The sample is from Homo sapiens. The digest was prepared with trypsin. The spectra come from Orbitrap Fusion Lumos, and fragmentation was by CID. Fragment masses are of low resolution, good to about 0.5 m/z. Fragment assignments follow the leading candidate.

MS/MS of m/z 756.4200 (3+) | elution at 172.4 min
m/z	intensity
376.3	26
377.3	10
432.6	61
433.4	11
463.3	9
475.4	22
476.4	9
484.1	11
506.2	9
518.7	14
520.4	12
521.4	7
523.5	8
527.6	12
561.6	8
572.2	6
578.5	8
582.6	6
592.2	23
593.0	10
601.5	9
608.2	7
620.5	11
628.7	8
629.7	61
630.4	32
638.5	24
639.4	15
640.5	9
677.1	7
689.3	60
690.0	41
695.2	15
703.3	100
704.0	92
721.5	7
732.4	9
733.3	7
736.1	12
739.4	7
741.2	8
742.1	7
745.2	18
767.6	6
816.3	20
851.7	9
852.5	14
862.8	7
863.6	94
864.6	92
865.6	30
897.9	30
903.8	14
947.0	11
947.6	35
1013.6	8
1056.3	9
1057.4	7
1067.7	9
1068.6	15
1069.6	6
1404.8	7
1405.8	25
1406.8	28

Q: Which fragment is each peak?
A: y_1 (376.3); y_5^2 (432.6); y_2 (475.4); y_2 isotope (476.4); b_6^2 (484.1); b_7^2 (527.6); b_9-H2O^2 or y_3-H2O (620.5); b_9^2 (629.7); y_3 (638.5); b_10^2 (703.3); b_4 (721.5); b_5 (852.5); y_5 (863.6); y_7 (1067.7); b_10 (1404.8)

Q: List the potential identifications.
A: (tmt)-QIHLMNSFGFPQYVK(tmt) (99%)